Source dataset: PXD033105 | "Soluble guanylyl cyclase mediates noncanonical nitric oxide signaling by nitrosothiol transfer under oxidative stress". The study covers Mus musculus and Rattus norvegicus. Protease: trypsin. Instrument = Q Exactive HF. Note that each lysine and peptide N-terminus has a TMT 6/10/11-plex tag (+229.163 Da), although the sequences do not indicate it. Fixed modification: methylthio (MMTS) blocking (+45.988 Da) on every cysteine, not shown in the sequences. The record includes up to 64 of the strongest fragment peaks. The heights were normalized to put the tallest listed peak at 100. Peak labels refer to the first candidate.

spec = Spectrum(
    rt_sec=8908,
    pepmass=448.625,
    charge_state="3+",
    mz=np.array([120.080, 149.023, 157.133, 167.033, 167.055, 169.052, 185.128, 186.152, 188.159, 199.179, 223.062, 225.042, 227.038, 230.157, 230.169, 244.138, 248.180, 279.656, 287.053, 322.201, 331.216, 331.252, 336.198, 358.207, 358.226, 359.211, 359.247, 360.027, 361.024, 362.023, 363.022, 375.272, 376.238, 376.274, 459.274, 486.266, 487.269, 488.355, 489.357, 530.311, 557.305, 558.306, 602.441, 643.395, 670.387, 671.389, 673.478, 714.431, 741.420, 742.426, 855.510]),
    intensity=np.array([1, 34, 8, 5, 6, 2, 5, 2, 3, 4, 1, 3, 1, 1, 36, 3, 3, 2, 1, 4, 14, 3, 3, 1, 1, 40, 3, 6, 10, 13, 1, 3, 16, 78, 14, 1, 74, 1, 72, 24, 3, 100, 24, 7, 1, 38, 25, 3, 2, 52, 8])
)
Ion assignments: 376.27: y1+ +K, 489.36: y2+ +L, 602.44: y3+ +L, 673.48: y4+ +A, 359.21: b1+ +E, 487.27: b2+ +Q, 558.31: b3+ +A, 671.39: b4+ +I, 742.43: b5+ +A, 855.51: b6+ +L, 359.25: y1-NH3+, 331.22: a1+, 459.27: a2+, 530.31: a3+, 643.40: a4+, 714.43: a5+, 157.13: internal AI-CO, 185.13: internal AI, 230.17: tag ion
Potential peptides:
1) EQAIALLK (prob. 0.99)
Molecular formula: C56[13C]8H112N12[15N]2O16
Intensity explained: 82%
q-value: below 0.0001
Order not fixed by the main ion series: none